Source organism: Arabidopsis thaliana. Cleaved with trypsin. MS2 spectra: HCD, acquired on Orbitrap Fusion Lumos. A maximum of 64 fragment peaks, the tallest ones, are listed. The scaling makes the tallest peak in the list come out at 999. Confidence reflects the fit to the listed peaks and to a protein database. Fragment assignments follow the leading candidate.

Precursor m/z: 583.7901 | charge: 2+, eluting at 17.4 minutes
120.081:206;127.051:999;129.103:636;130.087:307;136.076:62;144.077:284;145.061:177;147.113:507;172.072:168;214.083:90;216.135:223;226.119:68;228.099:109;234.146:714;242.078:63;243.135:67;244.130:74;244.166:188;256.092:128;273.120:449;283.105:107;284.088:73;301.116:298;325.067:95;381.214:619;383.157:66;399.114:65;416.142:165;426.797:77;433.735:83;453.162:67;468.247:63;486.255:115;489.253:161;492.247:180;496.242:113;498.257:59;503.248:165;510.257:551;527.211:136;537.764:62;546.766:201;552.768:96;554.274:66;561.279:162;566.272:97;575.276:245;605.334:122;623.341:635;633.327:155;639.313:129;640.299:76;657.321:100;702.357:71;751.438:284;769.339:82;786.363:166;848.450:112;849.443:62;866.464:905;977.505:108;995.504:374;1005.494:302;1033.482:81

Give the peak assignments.
120.081 immonium F | 129.103 y1-H2O | 130.087 y1-NH3 | 144.077 a1 | 147.113 y1 | 172.072 b1 | 216.135 y2-H2O | 234.146 y2 | 243.135 internal LE | 244.130 internal DK | 273.120 a2 | 283.105 b2-H2O | 284.088 b2-NH3 | 301.116 b2 | 381.214 y3 | 399.114 b3-NH3 | 416.142 b3 | 433.735 y7^2 | 486.255 internal EDKL | 489.253 y8-H2O^2 | 492.247 y4-H2O | 498.257 y8^2 | 510.257 y4 | 527.211 b4-NH3 | 575.276 precursor-NH3^2 | 605.334 y5-H2O | 623.341 y5 | 639.313 b5-H2O | 640.299 b5-NH3 | 657.321 b5 | 751.438 y6 | 769.339 b6-NH3 | 786.363 b6 | 848.450 y7-H2O | 849.443 y7-NH3 | 866.464 y7 | 977.505 y8-H2O | 995.504 y8

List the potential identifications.
(cam)-NEDKLEFSK (high)

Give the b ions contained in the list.
b1, b2, b3, b5 and b6.

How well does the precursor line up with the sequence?
That is an error of +3.5 ppm, since the calculated m/z is 583.7880.

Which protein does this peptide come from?
Large ribosomal subunit protein eL8z (RPL7AA, P49692), residues 200 to 208; the same sequence is also encoded elsewhere (other genes: 5).